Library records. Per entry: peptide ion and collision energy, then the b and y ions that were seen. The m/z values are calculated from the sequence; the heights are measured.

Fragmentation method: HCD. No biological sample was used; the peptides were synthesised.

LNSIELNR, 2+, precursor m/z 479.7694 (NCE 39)
'175.12' '956' [y1]
'228.13' '425' [b2]
'289.16' '98' [y2]
'315.17' '161' [b3]
'402.25' '419' [y3]
'531.29' '999' [y4]
'644.37' '361' [y5]
'731.40' '863' [y6]
'845.45' '353' [y7]

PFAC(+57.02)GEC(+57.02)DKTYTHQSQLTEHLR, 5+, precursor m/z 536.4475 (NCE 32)
'175.12' '462' [y1]
'213.13' '348' [y3^2]
'245.13' '588' [b2]
'277.66' '62' [y4^2]
'288.20' '448' [y2]
'316.17' '309' [b3]
'328.18' '115' [y5^2]
'384.72' '77' [y6^2]
'416.89' '104' [y10^3]
'425.26' '887' [y3]
'476.20' '104' [b4]
'492.27' '202' [y8^2]
'538.61' '99' [y13^3]
'554.30' '807' [y4]
'556.30' '230' [y9^2]
'565.90' '96' [b14^3]
'583.73' '66' [b10^2]
'594.91' '95' [b15^3]
'624.83' '307' [y10^2]
'637.60' '98' [b16^3]
'655.35' '999' [y5]
'662.26' '145' [b6]
'672.99' '287' [y16^3]
'675.35' '145' [y11^2]
'735.01' '688' [y18^3]
'756.88' '161' [y12^2]
'768.44' '367' [y6]
'784.32' '112' [b13^2]
'788.35' '586' [y19^3]
'807.41' '224' [y13^2]
'812.03' '297' [y20^3]
'871.45' '104' [y14^2]
'896.49' '179' [y7]
'983.53' '453' [y8]
'1008.98' '53' [y16^2]
'1111.59' '170' [y9]

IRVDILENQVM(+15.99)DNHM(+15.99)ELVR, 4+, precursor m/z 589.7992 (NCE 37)
'175.12' '184' [y1]
'242.65' '22' [b4^2]
'270.19' '37' [b2]
'274.19' '58' [y2]
'299.19' '8' [b5^2]
'355.73' '10' [b6^2]
'369.26' '18' [b3]
'387.27' '95' [y3]
'400.71' '41' [y6^2]
'420.25' '9' [b7^2]
'457.73' '48' [y7^2]
'477.27' '8' [b8^2]
'484.29' '999' [b4]
'515.24' '45' [y8^2]
'516.31' '104' [y4]
'541.30' '17' [b9^2]
'565.28' '7' [b14^3]
'588.76' '139' [y9^2]
'597.37' '912' [b5]
'638.29' '100' [y10^2]
'663.35' '80' [y5]
'664.36' '20' [b11^2]
'702.32' '12' [y11^2]
'710.46' '425' [b6]
'759.35' '16' [y12^2]
'800.41' '46' [y6]
'839.50' '200' [b7]
'847.42' '9' [b14^2]
'880.41' '7' [y14^2]
'914.45' '30' [y7]
'953.54' '61' [b8]
'1029.48' '44' [y8]
'1081.60' '31' [b9]
'1176.51' '17' [y9]

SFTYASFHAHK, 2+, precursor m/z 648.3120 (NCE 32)
'147.11' '145' [y1]
'235.11' '964' [b2]
'284.17' '311' [y2]
'320.17' '17' [y5^2]
'336.16' '582' [b3]
'355.21' '238' [y3]
'363.69' '30' [y6^2]
'399.21' '89' [y7^2]
'480.74' '215' [y8^2]
'492.27' '247' [y4]
'499.22' '25' [b4]
'531.26' '385' [y9^2]
'570.26' '34' [b5]
'575.26' '16' [b10^2]
'604.80' '63' [y10^2]
'639.34' '284' [y5]
'657.29' '11' [b6]
'726.37' '666' [y6]
'797.41' '999' [y7]
'941.42' '51' [b8]
'960.47' '625' [y8]
'1012.45' '49' [b9]
'1061.52' '651' [y9]
'1149.51' '41' [b10]
'1208.58' '5' [y10]

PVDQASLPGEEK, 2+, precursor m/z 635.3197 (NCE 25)
'147.11' '119' [y1]
'197.13' '513' [b2]
'276.16' '188' [y2]
'312.16' '313' [b3]
'440.21' '288' [b4]
'462.22' '57' [y4]
'511.25' '276' [b5]
'559.27' '872' [y5]
'598.28' '125' [b6]
'672.36' '166' [y6]
'711.37' '161' [b7]
'759.39' '527' [y7]
'830.43' '384' [y8]
'958.48' '222' [y9]
'994.48' '59' [b10]
'1073.51' '999' [y10]
'1172.58' '174' [y11]

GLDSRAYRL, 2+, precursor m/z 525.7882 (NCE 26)
'132.10' '22' [y1]
'171.11' '28' [b2]
'286.14' '18' [b3]
'383.22' '999' [y6^2]
'440.74' '40' [y7^2]
'460.24' '106' [b8^2]
'522.30' '44' [y4]
'529.27' '25' [b5]
'763.37' '22' [b7]